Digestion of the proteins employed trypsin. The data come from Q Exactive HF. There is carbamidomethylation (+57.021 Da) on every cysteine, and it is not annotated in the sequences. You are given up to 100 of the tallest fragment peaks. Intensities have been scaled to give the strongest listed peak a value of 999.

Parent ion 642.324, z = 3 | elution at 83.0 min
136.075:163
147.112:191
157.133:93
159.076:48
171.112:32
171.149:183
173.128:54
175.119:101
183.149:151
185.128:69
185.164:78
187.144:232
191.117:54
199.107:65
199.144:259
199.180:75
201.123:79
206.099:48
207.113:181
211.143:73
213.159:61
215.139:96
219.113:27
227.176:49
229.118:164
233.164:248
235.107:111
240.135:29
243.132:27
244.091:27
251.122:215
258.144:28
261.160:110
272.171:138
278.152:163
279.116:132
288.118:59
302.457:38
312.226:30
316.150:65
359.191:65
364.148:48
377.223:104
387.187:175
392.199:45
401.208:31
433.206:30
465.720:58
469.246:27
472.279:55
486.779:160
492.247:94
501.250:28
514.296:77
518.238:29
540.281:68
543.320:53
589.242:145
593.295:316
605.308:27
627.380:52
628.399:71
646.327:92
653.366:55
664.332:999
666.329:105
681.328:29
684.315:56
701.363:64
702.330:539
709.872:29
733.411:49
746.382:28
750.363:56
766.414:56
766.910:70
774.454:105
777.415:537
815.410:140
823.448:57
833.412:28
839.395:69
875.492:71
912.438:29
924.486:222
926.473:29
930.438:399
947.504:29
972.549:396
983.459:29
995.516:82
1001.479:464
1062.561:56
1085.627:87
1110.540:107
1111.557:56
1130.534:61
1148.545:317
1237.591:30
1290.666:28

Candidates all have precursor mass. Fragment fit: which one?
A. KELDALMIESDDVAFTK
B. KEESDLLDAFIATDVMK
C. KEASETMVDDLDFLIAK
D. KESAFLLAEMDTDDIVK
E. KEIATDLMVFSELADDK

Choice B, KEESDLLDAFIATDVMK. The matched b and y ions number 4 for A, 19 for B, 2 for C, 2 for D and 3 for E.

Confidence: almost certain
Labelled peaks:
mz,ion
664.332,y6
702.330,b6
777.415,y7
1001.479,b9
930.438,b8
1148.545,b10
593.295,y5
233.164,internal FI-28
924.486,y8
147.112,y1
387.187,b3
229.118,internal DL
278.152,y2
589.242,b5
815.410,b7
261.160,internal FI
1110.540,y10
377.223,y3
492.247,y4
157.133,internal IA-28
646.327,y6-18
995.516,y9
201.123,internal DL-28
199.180,internal LL-28
185.128,internal IA
359.191,a3
316.150,internal SDL
1130.534,b10-18
288.118,internal ATD
465.720,b8^2
684.315,b6-18
191.117,internal AF-28
227.176,internal LL
912.438,b8-18
983.459,b9-18
240.135,b2-18
258.144,b2
219.113,internal AF